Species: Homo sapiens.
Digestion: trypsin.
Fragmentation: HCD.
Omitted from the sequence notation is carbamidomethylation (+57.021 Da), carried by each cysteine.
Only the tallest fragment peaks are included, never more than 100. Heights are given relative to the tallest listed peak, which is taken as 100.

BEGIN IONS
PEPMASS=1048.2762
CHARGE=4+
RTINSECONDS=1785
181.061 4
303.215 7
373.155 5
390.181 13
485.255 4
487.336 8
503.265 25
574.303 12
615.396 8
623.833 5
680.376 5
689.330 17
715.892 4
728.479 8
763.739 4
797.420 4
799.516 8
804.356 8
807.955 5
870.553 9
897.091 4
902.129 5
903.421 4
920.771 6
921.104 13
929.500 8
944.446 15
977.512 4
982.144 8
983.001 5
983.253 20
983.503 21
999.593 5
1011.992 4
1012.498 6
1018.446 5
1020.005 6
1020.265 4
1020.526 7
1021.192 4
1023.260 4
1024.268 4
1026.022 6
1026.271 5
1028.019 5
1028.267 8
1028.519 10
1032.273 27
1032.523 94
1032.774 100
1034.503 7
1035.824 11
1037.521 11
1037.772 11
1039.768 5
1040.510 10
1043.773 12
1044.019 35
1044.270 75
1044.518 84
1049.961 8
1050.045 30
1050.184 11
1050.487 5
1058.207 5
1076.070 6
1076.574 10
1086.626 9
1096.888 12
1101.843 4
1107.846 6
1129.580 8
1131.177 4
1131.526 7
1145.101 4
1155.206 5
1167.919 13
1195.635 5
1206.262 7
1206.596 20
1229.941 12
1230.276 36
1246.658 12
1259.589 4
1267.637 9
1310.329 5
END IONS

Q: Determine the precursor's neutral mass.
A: The neutral mass is 4189.076 Da, from (m/z − 1.00728) × 4.

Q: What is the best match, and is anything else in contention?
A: NM(ox)KLADDVDLEQVANETHGHVGADLAALCSEAALQAIRK - very high, 99%

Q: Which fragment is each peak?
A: 303.215 (y2), 373.155 (b3-17), 390.181 (b3), 485.255 (b4-18), 487.336 (y4), 503.265 (b4), 574.303 (b5), 615.396 (y5), 623.833 (y11^2), 680.376 (y12^2), 689.330 (b6), 715.892 (y13^2), 728.479 (y6), 799.516 (y7), 804.356 (b7), 807.955 (y15^2), 870.553 (y8), 897.091 (b25^3), 903.421 (b8), 920.771 (b26^3), 921.104 (b26^3 isotope), 929.500 (y18^2), 944.446 (b27^3), 977.512 (y28^3), 982.144 (b28^3), 983.001 (y37^4), 983.253 (y37^4 isotope), 983.503 (y37^4 2nd isotope), 999.593 (y9), 1018.446 (b9), 1020.526 (y29^3), 1032.273 (prec-64^4), 1032.523 (prec-64^4 isotope), 1032.774 (prec-64^4 2nd isotope), 1043.773 (prec-18^4), 1044.019 (prec-17^4), 1044.270 (prec-17^4 isotope), 1044.518 (prec-17^4 2nd isotope), 1058.207 (y30^3), 1076.070 (y21^2), 1076.574 (y21^2 isotope), 1086.626 (y10), 1129.580 (y32^3), 1131.526 (b10), 1167.919 (y33^3), 1206.262 (y34^3), 1206.596 (y34^3 isotope), 1229.941 (y35^3), 1230.276 (y35^3 isotope), 1246.658 (y11), 1267.637 (y36^3), 1310.329 (y37^3)